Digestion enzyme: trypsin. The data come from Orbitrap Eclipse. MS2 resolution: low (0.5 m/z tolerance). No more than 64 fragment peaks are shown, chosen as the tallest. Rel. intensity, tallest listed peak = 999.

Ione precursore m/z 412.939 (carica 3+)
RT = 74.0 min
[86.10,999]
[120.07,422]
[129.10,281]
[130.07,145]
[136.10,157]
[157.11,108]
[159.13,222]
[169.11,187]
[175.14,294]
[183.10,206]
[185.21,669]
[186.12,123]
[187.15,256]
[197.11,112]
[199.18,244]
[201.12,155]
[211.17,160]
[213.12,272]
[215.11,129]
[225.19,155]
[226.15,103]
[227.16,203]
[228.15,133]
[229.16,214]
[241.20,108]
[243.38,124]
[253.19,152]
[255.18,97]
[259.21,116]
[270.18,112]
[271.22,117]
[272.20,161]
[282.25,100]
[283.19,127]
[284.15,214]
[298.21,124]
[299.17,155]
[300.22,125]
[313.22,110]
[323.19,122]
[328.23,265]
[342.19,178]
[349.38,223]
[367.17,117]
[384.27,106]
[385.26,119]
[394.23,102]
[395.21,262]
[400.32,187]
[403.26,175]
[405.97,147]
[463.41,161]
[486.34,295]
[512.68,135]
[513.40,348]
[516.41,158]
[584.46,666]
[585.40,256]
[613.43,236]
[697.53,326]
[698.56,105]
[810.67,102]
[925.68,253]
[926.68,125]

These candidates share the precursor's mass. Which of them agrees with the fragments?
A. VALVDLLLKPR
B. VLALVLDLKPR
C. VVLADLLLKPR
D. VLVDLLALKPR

D
The number of matched b and y ions is 7 for A, 9 for B, 9 for C and 15 for D.

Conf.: 0.99
Marked peaks:
  86.10 immonium L/I
  157.11 y1-H2O
  175.14 y1
  185.21 a2
  213.12 b2
  255.18 y2-NH3
  272.20 y2
  349.38 y6²⁺
  400.32 y3
  405.97 y7²⁺
  463.41 y8²⁺
  513.40 y4
  584.46 y5
  585.40 y5 M+1
  697.53 y6
  698.56 y6 M+1
  810.67 y7
  925.68 y8
  926.68 y8 M+1